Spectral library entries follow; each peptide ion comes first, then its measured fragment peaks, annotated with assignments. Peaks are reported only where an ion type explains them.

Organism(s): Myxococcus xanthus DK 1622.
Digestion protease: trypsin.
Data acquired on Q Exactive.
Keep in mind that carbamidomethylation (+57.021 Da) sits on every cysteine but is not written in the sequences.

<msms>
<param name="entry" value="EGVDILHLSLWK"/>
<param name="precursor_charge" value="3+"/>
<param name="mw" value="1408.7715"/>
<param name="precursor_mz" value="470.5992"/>
<masses>102.06 110.07 129.10 130.09 147.11 157.10 159.08 159.09 169.06 187.07 187.11 201.12 215.10 223.16 229.12 251.15 268.13 272.12 316.17 333.19 338.18 364.23 383.16 392.23 446.28 448.77 451.27 479.26 505.31 533.31 553.82 562.83 646.39 765.44 783.45 896.54</masses>
<heights>202 601 950 472 694 110 62 781 503 89 75 757 127 183 367 460 230 102 70 432 48 195 310 999 75 570 183 189 171 381 58 552 615 47 575 277</heights>
<assignment>"a1" "imm H" "y1-H2O" "y1-NH3" "y1" "internal-GV" "a2" "imm W" "b2-H2O" "b2" "internal-VD-CO" "internal-LS" "internal-VD" "internal-LH-CO" "internal-DI" "internal-LH" "b3-H2O" "internal-GVD" "y2-NH3" "y2" "internal-HLS" "internal-ILH" "b4-H2O" "y6++" "y3" "y7++" "internal-LHLS" "internal-DILH" "y8++" "y4" "y9-H2O++" "y9++" "y5" "y6-H2O" "y6" "y7"</assignment>
</msms>
Probability correct: 99%

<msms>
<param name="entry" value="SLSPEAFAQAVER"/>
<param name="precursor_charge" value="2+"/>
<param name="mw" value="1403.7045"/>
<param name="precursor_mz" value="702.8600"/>
<masses>101.07 102.06 120.08 157.10 167.08 173.13 175.12 185.09 191.12 199.11 201.09 201.12 219.11 227.10 260.16 270.14 287.13 288.16 296.12 298.14 304.16 314.13 385.17 403.23 418.21 445.21 474.27 496.24 516.25 550.28 559.29 567.28 585.29 593.80 602.33 602.80 644.30 673.36 803.40 820.43 891.47 1020.51 1100.54 1117.56 1204.60</masses>
<heights>23 84 101 183 42 907 260 254 26 381 54 873 34 714 22 52 28 253 194 472 131 252 162 135 32 83 252 20 51 55 751 42 80 78 307 142 35 750 27 888 999 451 20 768 309</heights>
<assignment>"imm Q" "imm E" "imm F" "internal-SP-CO" "internal-SP-H2O" "a2" "y1" "internal-SP" "internal-AF-CO" "internal-PE-CO" "internal-EA" "b2" "internal-AF" "internal-PE" "a3" "b3-H2O" "y2-NH3" "b3" "internal-SPE-H2O" "internal-PEA" "y2" "internal-SPE" "internal-SPEA" "y3" "internal-AFAQ" "internal-PEAF" "y4" "b5-H2O" "internal-PEAFA" "y10-H2O++" "y10++" "b6-H2O" "b6" "y11-H2O++" "y5" "y11++" "internal-PEAFAQ" "y6" "b8" "y7" "y8" "y9" "y10-NH3" "y10" "y11"</assignment>
</msms>
Probability correct: 99%

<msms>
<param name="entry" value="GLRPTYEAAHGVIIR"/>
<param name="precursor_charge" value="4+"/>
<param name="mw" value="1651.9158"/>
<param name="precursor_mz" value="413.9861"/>
<masses>136.08 143.12 171.11 175.12 271.18 288.20 327.21 347.72 383.24 401.29 418.76 474.27 483.28 507.30 525.31 557.38 694.44</masses>
<heights>999 353 167 504 137 201 256 614 124 151 181 312 174 136 316 640 178</heights>
<assignment>"imm Y" "a2" "b2" "y1" "y2-NH3" "y2" "b3" "y6++" "y7++" "y3" "y8++" "y9-H2O++" "y9++" "b5-H2O" "b5" "y5" "y6"</assignment>
</msms>
Probability correct: 99%

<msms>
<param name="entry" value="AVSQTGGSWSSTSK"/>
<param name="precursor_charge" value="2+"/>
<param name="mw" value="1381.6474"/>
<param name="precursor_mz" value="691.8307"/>
<masses>143.12 171.11 216.10 234.14 258.15 317.15 422.23 469.24 509.26 839.39 896.41 997.46 1212.53</masses>
<heights>999 842 602 124 149 158 195 137 157 141 693 593 335</heights>
<assignment>"a2" "b2" "internal-SQ" "y2" "b3" "internal-SQT" "y4" "b5-H2O" "y5" "y8" "y9" "y10" "y12"</assignment>
</msms>
Probability correct: 99%

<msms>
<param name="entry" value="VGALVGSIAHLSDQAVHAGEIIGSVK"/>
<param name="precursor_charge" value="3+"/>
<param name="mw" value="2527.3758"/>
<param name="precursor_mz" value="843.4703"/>
<masses>185.13 209.10 228.13 242.15 246.18 313.22 341.22 390.23 412.29 440.29 503.32 505.78 616.40 654.87 755.89 767.76 802.47 810.45 812.44 828.45 837.45 873.50 880.97 916.49 1010.56 1013.54 1016.55 1045.06 1086.09 1094.59 1220.66 1419.75 1510.78 1518.83 1623.88</masses>
<heights>115 100 981 255 76 589 856 210 154 184 139 277 74 78 85 134 361 112 148 118 74 397 341 354 421 83 150 999 83 416 114 94 155 124 87</heights>
<assignment>"internal-AL" "internal-AH" "b3" "internal-GAL" "y2" "a4" "b4" "y4" "a5" "b5" "y5" "y10++" "y6" "y13++" "y15++" "y23+++" "y8" "y25+++" "y16++" "b17++" "parent-H2O+++" "y9" "y17++" "y18++" "y10" "b21++" "y20++" "y21++" "y22-NH3++" "y22++" "b13" "b15" "y15" "b16" "y16"</assignment>
</msms>
Probability correct: 99%

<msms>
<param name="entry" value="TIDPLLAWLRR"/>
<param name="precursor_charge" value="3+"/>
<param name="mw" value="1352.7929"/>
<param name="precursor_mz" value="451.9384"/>
<masses>112.09 175.12 183.15 187.14 211.14 213.09 215.14 229.12 324.23 326.17 330.17 351.22 407.76 464.30 504.31 504.81 512.82 570.34 626.88 630.38 684.39 701.42 797.47</masses>
<heights>18 201 102 999 91 51 102 13 31 52 15 14 32 21 17 18 837 203 19 13 67 29 55</heights>
<assignment>"imm R-NH3" "y1" "internal-PL-CO" "a2" "internal-PL" "internal-DP" "b2" "internal-ID" "internal-PLL" "internal-IDP" "b3" "y5++" "y6++" "y7++" "y8-NH3++" "y8-NH3++ isotope" "y8++" "y9++" "y10++" "y4" "y5-NH3" "y5" "y6-NH3"</assignment>
</msms>
Probability correct: 99%